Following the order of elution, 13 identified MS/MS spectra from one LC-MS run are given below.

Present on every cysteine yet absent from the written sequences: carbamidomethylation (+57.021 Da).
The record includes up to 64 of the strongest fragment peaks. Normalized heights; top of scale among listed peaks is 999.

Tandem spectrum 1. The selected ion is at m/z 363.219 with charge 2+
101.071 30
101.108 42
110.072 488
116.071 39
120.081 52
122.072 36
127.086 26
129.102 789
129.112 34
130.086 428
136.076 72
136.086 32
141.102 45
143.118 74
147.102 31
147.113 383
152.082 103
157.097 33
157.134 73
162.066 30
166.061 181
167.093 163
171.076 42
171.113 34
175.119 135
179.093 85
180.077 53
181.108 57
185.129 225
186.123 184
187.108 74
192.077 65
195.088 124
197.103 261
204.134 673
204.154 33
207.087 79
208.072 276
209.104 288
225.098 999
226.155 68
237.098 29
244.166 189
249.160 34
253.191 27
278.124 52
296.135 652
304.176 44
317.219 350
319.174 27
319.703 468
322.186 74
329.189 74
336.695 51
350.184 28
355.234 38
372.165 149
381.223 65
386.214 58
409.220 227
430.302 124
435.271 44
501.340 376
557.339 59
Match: SHALLGK [99%]
Calculated monoisotopic mass: 724.4232 Da
Identified fragments:
  101.108 imm. K
  110.072 imm. H
  129.102 y1-H2O
  130.086 y1-NH3
  143.118 internal LG-CO
  147.113 y1
  157.134 internal AL-CO
  171.113 internal LG
  181.108 internal HA-CO
  185.129 internal AL
  186.123 y2-H2O
  187.108 y2-NH3
  197.103 a2
  204.134 y2
  207.087 b2-H2O
  209.104 internal HA
  225.098 b2
  278.124 b3-H2O
  296.135 b3
  317.219 y3
  319.703 y6++
  322.186 internal HAL
  355.234 internal ALLG
  381.223 a4
  409.220 b4
  430.302 y4
  435.271 internal HALL
  501.340 y5

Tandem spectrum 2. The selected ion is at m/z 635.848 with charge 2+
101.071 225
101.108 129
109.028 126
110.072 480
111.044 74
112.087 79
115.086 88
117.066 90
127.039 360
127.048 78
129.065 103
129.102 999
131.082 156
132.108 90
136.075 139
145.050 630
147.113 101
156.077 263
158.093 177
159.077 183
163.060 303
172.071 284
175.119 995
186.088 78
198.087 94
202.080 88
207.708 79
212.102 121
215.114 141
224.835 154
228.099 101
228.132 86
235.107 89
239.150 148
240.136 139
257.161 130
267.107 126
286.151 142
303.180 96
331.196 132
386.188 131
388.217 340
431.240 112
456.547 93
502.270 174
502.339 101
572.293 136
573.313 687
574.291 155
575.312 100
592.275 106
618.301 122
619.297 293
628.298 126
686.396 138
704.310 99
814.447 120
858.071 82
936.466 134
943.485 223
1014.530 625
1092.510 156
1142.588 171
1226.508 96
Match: KQAEQLAAGAQR [99%]
Calculated monoisotopic mass: 1269.6789 Da
Identified fragments:
  101.071 imm. Q
  101.108 a1
  112.087 imm. R-NH3
  158.093 y1-NH3
  175.119 y1
  239.150 b2-H2O
  240.136 b2-NH3
  257.161 b2
  286.151 y2-NH3
  303.180 y2
  431.240 y4
  502.270 y5
  573.313 y6
  686.396 y7
  814.447 y8
  943.485 y9
  1014.530 y10
  1142.588 y11

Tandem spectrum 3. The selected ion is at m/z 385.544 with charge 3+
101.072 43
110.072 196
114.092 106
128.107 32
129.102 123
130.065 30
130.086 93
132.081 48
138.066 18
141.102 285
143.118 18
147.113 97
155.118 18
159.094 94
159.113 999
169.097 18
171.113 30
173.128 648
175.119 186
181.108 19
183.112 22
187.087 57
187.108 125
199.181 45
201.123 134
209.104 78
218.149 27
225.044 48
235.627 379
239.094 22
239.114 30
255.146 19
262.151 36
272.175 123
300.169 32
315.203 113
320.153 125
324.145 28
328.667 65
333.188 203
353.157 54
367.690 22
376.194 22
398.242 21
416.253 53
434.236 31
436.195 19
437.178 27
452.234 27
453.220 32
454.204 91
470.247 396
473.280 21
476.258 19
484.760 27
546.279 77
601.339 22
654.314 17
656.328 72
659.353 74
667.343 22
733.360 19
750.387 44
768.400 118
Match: SVTVTNHTPAK [99%]
Calculated monoisotopic mass: 1153.6091 Da
Identified fragments:
  110.072 imm. H
  129.102 y1-H2O
  130.086 y1-NH3
  147.113 y1
  159.113 a2
  169.097 b2-H2O
  187.108 b2
  201.123 y2-NH3
  218.149 y2
  315.203 y3
  353.157 internal TNH
  376.194 y7-NH3++
  398.242 y4-H2O
  416.253 y4
  434.236 y8++
  454.204 internal TNHT
  484.760 y9++
  750.387 y7-H2O
  768.400 y7

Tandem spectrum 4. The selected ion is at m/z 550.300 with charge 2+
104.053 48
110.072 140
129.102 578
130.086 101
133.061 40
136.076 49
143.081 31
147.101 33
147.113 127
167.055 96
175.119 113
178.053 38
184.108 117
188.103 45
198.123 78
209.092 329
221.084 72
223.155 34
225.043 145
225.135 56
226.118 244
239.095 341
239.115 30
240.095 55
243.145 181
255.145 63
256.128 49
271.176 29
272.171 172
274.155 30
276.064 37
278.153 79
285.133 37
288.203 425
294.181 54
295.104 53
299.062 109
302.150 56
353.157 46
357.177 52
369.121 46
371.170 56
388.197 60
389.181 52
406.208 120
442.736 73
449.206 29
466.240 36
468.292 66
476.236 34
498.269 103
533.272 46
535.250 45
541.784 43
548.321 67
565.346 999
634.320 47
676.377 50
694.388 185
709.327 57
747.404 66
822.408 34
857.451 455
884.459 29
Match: NKYEPPVPR [99%]
Calculated monoisotopic mass: 1098.5822 Da
Identified fragments:
  136.076 imm. Y
  175.119 y1
  225.135 b2-H2O
  226.118 b2-NH3
  243.145 b2
  255.145 y2-NH3
  272.171 y2
  294.181 internal PPV
  388.197 b3-H2O
  389.181 b3-NH3
  406.208 b3
  468.292 y4
  535.250 b4
  541.784 prec-NH3++
  548.321 y5-NH3
  565.346 y5
  676.377 y6-H2O
  694.388 y6
  857.451 y7

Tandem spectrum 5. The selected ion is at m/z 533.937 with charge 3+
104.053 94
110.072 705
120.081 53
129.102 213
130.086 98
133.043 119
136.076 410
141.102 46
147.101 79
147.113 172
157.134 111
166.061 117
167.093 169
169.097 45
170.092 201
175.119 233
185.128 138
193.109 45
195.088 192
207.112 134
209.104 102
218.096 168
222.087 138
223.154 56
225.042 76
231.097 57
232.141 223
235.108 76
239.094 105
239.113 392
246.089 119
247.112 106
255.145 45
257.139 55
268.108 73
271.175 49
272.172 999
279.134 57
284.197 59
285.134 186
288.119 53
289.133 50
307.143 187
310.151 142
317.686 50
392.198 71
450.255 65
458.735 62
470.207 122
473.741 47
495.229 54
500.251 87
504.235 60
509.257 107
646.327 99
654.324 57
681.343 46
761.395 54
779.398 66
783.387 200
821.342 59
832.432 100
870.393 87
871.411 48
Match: THAIVAHSEAIYCK [99%]
Calculated monoisotopic mass: 1598.7875 Da
Identified fragments:
  110.072 imm. H
  129.102 y1-H2O
  130.086 y1-NH3
  133.043 imm. C(cam)
  136.076 imm. Y
  147.113 y1
  239.113 b2
  284.197 internal AIV
  288.119 internal SEA
  289.133 y2-H2O
  307.143 y2
  310.151 b3
  470.207 y3
  473.741 b9++
  495.229 y8-H2O++
  500.251 b10-H2O++
  504.235 y8++
  509.257 b10++
  654.324 y5
  681.343 y12++
  870.393 y7

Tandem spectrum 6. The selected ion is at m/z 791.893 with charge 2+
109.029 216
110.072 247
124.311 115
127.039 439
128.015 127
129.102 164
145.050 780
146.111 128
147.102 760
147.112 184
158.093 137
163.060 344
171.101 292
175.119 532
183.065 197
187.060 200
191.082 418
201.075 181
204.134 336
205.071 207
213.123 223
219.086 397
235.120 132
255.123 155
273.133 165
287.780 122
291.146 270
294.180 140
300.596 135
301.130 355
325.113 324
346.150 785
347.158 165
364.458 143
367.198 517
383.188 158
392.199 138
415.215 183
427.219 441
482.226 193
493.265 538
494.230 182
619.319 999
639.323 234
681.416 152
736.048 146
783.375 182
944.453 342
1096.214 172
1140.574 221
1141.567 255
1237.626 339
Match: (pyro)-QPHPPVGSVSGASSHR [90%]
Calculated monoisotopic mass: 1581.7648 Da
Identified fragments:
  110.072 imm. H
  158.093 y1-NH3
  175.119 y1
  191.082 b2-H2O
  294.180 internal PPV
  346.150 b3
  383.188 b8-H2O++
  619.319 y13++
  639.323 b6
  783.375 b8
  944.453 y10
  1140.574 y12
  1237.626 y13

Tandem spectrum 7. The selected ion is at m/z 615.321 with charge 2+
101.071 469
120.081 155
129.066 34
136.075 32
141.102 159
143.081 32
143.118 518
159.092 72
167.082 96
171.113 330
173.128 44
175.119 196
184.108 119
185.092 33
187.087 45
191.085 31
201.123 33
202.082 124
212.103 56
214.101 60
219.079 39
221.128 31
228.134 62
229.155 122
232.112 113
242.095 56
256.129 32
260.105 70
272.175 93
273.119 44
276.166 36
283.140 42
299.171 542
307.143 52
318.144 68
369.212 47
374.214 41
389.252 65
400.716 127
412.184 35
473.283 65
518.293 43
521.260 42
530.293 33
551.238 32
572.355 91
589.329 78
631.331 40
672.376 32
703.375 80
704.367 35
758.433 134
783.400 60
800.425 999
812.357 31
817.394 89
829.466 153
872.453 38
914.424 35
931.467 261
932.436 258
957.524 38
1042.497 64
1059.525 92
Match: SGGAQAWVVAGAR [90%]
Calculated monoisotopic mass: 1228.6313 Da
Identified fragments:
  101.071 imm. Q
  159.092 imm. W
  175.119 y1
  202.082 b3
  273.119 b4
  374.214 y4
  473.283 y5
  572.355 y6
  758.433 y7
  829.466 y8
  957.524 y9

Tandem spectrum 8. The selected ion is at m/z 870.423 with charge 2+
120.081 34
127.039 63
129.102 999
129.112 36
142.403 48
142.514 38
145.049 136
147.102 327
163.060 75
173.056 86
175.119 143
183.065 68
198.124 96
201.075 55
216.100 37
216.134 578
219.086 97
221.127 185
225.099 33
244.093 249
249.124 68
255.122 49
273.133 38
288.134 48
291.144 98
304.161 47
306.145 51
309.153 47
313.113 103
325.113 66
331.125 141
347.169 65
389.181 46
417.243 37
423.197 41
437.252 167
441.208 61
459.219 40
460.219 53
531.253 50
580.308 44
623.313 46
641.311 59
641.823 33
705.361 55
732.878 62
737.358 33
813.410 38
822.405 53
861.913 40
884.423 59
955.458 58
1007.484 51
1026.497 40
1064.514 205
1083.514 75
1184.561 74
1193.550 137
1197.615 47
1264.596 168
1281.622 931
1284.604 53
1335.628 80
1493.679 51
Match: DGASKPTGAAFNADVYR [99%]
Calculated monoisotopic mass: 1738.8275 Da
Identified fragments:
  120.081 imm. F
  129.112 imm. R
  173.056 b2
  175.119 y1
  216.100 a3
  244.093 b3
  313.113 b4-H2O
  331.125 b4
  347.169 internal GAAF
  437.252 y3
  441.208 b5-H2O
  459.219 b5
  623.313 y5
  641.311 y12++
  705.361 y13++
  737.358 y6
  861.913 prec-NH3++
  884.423 y7
  955.458 y8
  1026.497 y9
  1083.514 y10
  1184.561 y11
  1264.596 y12-NH3
  1281.622 y12

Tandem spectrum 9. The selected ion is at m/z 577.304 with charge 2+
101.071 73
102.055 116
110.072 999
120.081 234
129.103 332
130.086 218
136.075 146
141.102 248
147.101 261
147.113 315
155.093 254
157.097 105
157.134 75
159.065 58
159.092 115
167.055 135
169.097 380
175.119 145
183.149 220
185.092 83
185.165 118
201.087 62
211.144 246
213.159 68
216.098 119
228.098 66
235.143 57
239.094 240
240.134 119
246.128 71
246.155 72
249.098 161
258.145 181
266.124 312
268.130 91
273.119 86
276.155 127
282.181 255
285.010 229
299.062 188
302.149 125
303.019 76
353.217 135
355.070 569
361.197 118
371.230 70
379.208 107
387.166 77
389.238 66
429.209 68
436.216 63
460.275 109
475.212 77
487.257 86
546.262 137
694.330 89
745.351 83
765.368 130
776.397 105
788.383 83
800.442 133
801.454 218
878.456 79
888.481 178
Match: HQLWEALEK [99%]
Calculated monoisotopic mass: 1152.5928 Da
Identified fragments:
  101.071 imm. Q
  102.055 imm. E
  110.072 imm. H
  129.103 y1-H2O
  130.086 y1-NH3
  147.113 y1
  159.092 imm. W
  249.098 b2-NH3
  258.145 y2-H2O
  266.124 b2
  276.155 y2
  361.197 b3-H2O
  371.230 y3-H2O
  379.208 b3
  387.166 internal WEA
  389.238 y3
  460.275 y4
  694.330 b5
  765.368 b6
  878.456 b7
  888.481 y7

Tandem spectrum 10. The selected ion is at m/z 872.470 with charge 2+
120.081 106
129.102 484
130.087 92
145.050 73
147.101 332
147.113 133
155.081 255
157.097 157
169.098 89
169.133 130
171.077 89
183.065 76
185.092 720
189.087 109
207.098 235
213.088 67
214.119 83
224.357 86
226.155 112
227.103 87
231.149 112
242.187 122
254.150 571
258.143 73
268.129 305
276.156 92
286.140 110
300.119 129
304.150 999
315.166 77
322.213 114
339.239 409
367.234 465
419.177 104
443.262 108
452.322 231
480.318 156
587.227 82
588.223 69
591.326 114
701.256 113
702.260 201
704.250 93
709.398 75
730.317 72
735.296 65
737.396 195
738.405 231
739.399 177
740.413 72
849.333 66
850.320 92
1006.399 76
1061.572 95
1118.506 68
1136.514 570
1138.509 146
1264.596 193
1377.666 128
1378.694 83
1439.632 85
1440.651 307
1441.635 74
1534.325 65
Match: GPVILKPSDTSELMEK [90%]
Calculated monoisotopic mass: 1742.9124 Da
Identified fragments:
  129.102 y1-H2O
  130.087 y1-NH3
  147.113 y1
  155.081 b2
  226.155 a3
  254.150 b3
  258.143 y2-H2O
  276.156 y2
  300.119 internal PSD
  339.239 a4
  367.234 b4
  452.322 a5
  480.318 b5
  1118.506 y10-H2O
  1136.514 y10
Probable second peptide in the scan: KTNVFFPEGCAADPST, charge 2, m/z 870.90; its peaks: y2 207.098, y3 304.150, y4 419.177, b4 443.262, b6 737.396

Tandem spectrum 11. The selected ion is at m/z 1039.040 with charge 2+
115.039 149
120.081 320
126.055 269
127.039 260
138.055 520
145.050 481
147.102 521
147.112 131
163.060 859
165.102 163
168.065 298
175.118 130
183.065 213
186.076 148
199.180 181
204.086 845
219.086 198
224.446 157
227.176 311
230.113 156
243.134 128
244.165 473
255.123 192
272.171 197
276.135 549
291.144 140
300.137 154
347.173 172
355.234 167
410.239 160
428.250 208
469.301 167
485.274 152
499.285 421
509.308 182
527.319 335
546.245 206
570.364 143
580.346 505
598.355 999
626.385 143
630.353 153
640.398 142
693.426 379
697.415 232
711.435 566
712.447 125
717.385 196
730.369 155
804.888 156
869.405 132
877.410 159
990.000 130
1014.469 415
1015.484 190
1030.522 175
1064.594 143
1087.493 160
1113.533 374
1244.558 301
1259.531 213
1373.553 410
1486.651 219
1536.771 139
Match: LLLEINHMVHCSPATVSR [90%]
Calculated monoisotopic mass: 2076.0609 Da
Identified fragments:
  175.118 y1
  199.180 a2
  227.176 b2
  469.301 b4
  630.353 y6
  717.385 y7
  804.888 y14++
  869.405 y15++
  877.410 y8
  1014.469 y9
  1030.522 prec-NH3++
  1113.533 y10
  1244.558 y11

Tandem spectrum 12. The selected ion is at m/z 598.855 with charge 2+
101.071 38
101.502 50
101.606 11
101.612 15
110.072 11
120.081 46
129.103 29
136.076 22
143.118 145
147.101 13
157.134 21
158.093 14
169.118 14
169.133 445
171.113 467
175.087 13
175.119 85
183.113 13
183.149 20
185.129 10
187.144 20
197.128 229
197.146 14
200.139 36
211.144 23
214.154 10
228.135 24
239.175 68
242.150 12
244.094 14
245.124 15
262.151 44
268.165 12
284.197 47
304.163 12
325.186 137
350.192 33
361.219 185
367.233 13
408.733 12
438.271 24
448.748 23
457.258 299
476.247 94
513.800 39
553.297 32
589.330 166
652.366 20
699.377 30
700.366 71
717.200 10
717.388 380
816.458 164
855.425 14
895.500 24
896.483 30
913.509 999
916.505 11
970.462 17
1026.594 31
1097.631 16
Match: VAIPVQLDVSR [99%]
Calculated monoisotopic mass: 1195.6925 Da
Identified fragments:
  101.071 imm. Q
  143.118 a2
  157.134 internal AI-CO
  158.093 y1-NH3
  169.133 internal PV-CO
  171.113 b2
  175.119 y1
  183.149 internal IP-CO
  185.129 internal AI
  197.128 internal PV
  200.139 internal VQ-CO
  211.144 internal IP
  214.154 internal QL-CO
  228.135 internal VQ
  242.150 internal QL
  245.124 y2-NH3
  262.151 y2
  284.197 b3
  325.186 internal PVQ
  350.192 y6-H2O++
  361.219 y3
  408.733 y7++
  438.271 internal IPVQ
  448.748 y8-NH3++
  457.258 y8++
  476.247 y4
  513.800 y9++
  553.297 internal PVQLD
  589.330 y5
  652.366 internal PVQLDV
  699.377 y6-H2O
  700.366 y6-NH3
  717.388 y6
  816.458 y7
  895.500 y8-H2O
  896.483 y8-NH3
  913.509 y8
  1026.594 y9
  1097.631 y10

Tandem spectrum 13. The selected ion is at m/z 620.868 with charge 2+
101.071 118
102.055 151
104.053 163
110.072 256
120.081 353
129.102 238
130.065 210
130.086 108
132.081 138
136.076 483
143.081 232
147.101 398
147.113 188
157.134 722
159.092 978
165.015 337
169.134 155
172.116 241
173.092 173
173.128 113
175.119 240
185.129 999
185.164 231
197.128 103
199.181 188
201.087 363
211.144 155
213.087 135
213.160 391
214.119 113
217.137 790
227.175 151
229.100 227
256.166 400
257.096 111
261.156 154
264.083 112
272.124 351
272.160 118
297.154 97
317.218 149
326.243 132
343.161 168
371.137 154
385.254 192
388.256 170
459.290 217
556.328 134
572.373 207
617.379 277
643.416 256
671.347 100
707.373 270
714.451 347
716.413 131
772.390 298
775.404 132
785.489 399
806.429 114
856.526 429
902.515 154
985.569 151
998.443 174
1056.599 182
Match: LAAEAAAALAAGLK [99%]
Calculated monoisotopic mass: 1239.7187 Da
Identified fragments:
  102.055 imm. E
  129.102 y1-H2O
  130.086 y1-NH3
  147.113 y1
  157.134 a2
  185.129 b2
  214.119 internal AAA
  256.166 b3
  272.124 internal AAE
  317.218 y3
  343.161 internal AAEA
  388.256 y4
  459.290 y5
  572.373 y6
  643.416 y7
  714.451 y8
  785.489 y9
  856.526 y10
  985.569 y11
  1056.599 y12

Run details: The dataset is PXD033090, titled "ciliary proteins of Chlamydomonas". Sample organism: Chlamydomonas reinhardtii. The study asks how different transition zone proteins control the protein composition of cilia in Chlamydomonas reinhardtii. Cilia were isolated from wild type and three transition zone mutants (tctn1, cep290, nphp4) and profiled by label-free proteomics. The protease used was trypsin. Recorded with HCD fragmentation (instrument: Q Exactive HF).